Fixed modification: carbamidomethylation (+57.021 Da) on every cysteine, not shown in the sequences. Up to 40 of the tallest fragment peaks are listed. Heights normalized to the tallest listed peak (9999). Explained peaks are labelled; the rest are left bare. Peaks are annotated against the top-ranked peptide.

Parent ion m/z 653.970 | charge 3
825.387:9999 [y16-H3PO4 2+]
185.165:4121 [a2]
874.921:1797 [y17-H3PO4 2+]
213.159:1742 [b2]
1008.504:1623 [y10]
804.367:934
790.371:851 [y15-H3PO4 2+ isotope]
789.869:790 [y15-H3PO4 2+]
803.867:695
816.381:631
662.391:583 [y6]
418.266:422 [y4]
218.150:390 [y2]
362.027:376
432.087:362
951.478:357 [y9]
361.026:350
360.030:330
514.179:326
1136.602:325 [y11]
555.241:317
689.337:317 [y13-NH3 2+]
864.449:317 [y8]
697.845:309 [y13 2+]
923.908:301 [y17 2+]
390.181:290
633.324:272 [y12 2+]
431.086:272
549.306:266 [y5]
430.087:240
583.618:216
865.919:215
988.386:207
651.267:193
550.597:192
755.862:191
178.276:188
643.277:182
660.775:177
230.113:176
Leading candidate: LVAS[+79.9663]DEEKGSSDLMSLAK
How sure: 99%
Other possibilities: n/a
Mods: phosphorylation on S4 | Elemental formula: C78H135N20O34PS | Monoisotopic mass: 1958.8908 Da | Matched intensity: 78% | Bond coverage: 12 of 17 | Observed mass: 1958.888 Da

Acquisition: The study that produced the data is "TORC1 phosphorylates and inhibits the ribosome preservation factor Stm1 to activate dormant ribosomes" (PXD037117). Species in the dataset: Saccharomyces cerevisiae and Homo sapiens. Sample conditions: extract: phosphopeptides (Fe(III)-IMAC enrichment). Analysis was carried out on Orbitrap Fusion Lumos.